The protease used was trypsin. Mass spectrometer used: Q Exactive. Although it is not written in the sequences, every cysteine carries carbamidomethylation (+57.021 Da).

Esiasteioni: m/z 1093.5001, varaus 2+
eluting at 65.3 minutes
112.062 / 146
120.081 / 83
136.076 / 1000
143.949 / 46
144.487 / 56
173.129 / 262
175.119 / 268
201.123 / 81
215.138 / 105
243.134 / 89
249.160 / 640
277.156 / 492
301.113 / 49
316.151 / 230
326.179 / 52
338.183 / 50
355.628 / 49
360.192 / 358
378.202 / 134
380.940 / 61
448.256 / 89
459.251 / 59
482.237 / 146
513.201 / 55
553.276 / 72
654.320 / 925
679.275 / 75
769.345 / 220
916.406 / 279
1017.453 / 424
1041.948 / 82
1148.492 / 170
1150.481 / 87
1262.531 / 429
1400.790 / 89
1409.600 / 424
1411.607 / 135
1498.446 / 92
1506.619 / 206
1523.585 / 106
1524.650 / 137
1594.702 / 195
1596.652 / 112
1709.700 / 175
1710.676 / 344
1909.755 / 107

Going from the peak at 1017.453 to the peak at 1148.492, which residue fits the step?
A gap of 131.039 fits methionine (M), residue mass 131.040.

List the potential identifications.
YLTVDANFNMTFDTAGSYR (99%)

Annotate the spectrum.
F immonium	120.081
Y immonium	136.076
TV-CO internal	173.129
y(1)+	175.119
TV internal	201.123
LT internal	215.138
a(2)+	249.160
b(2)+	277.156
DAN internal	301.113
TVD internal	316.151
y(2)+	338.183
b(3)-H2O+	360.192
b(3)+	378.202
b(4)-H2O+	459.251
y(4)+	482.237
y(5)+	553.276
y(6)+	654.320
y(7)+	769.345
y(8)+	916.406
y(9)+	1017.453
y(10)+	1148.492
y(11)+	1262.531
y(12)+	1409.600
y(13)-NH3+	1506.619
y(14)+	1594.702
y(15)+	1709.700

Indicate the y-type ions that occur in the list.
y1, y2, y4, y5, y6, y7, y8, y9, y10, y11, y12, y14 and y15.